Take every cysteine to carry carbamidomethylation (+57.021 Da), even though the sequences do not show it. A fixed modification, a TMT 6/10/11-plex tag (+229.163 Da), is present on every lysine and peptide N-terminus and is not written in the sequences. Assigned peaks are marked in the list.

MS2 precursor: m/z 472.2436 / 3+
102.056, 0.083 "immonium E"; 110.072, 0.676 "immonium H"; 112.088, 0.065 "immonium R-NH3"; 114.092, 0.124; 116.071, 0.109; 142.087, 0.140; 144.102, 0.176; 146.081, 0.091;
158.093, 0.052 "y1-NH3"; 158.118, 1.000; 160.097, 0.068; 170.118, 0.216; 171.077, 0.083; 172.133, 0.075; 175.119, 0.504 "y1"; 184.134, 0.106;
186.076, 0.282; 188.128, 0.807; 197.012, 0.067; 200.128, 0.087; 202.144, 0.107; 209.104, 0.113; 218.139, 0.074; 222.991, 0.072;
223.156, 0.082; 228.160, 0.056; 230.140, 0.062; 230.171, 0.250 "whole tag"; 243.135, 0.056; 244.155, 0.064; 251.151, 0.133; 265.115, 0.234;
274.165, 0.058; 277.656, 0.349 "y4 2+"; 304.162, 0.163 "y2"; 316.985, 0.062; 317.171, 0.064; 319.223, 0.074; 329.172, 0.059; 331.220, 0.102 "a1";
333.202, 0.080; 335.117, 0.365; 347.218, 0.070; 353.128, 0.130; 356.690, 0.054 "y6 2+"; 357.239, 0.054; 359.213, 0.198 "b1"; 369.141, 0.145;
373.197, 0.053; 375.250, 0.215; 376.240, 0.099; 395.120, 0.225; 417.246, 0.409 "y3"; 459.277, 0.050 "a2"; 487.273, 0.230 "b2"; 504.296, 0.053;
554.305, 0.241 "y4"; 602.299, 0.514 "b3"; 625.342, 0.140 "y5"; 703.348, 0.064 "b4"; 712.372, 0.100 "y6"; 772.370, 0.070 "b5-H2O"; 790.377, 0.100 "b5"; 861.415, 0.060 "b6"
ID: EQDTSAHLER - 0.99
Chemical formula: C55[13C]4H96N17[15N]O22; Precursor error: +2.7 ppm; Intensity explained: 42%; Backbone bonds with an ion: 9 of 9

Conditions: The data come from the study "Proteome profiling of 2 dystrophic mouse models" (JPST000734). This sample is of Mus musculus origin. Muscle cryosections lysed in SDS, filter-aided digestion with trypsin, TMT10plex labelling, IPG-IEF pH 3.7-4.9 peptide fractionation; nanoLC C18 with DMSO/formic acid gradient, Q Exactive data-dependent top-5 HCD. Sample conditions: strain: C57BL/6 background; material: tibialis anterior muscle; health: mixed: healthy and Duchenne muscular dystrophy models; time: 16 weeks of age; multiplexed genotypes: wild type, mdx, mdx52 (3 mice each); fraction: IEF fraction 49. The enzyme used for digestion was trypsin. Acquisition details: instrument Q Exactive, fragmentation HCD.